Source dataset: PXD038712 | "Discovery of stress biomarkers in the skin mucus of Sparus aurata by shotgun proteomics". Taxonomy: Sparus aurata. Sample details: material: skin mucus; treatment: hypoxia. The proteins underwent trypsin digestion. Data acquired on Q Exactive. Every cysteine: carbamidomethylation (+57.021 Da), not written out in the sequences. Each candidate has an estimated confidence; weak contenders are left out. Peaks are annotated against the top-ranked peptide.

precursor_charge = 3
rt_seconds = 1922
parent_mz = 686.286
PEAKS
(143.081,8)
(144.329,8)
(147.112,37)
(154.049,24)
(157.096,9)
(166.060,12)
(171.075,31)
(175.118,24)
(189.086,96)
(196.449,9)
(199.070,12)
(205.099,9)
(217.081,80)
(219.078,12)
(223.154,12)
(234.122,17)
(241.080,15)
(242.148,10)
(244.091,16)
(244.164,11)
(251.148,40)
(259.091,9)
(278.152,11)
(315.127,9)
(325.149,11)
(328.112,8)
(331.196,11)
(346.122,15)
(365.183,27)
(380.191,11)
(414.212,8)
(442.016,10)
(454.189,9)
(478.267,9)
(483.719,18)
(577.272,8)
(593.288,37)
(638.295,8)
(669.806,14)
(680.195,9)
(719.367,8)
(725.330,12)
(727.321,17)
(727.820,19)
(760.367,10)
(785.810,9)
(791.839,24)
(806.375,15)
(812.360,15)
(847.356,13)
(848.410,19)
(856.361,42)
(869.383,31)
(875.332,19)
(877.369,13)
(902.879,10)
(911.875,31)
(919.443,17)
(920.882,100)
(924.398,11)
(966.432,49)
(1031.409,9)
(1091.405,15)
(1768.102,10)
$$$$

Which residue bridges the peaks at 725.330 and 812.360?
The spacing comes out at 87.030. That corresponds to serine (S), residue mass 87.032.

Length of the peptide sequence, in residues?
18 residues in total.

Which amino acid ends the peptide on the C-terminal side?
Lysine (K)

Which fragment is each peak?
147.112 (y1), 189.086 (a2), 199.070 (b2-18), 217.081 (b2), 219.078 (internal-SM), 241.080 (internal-EE-18), 259.091 (internal-EE), 278.152 (y2), 328.112 (b3-18), 346.122 (b3), 365.183 (y3), 478.267 (y4), 483.719 (y9^2), 638.295 (y5), 669.806 (y12^2), 725.330 (y6), 727.321 (y13^2), 727.820 (y13^2 M+1), 791.839 (y14^2), 812.360 (y7), 847.356 (y15-18^2), 856.361 (y15^2), 869.383 (y8), 875.332 (b7), 911.875 (y16-18^2), 920.882 (y16^2), 966.432 (y9), 1091.405 (b9)

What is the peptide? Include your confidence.
SEEEEDRESPGSSCLSMK, 99%

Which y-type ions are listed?
y1, y2, y3, y4, y5, y6, y7, y8, y9, y12, y13, y14, y15 and y16.

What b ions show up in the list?
b2, b3, b7 and b9.

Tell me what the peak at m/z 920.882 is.
At m/z 920.882 the ion is y16^2, which denotes the last 16 residues (EEEDRESPGSSCLSMK), charge 2+.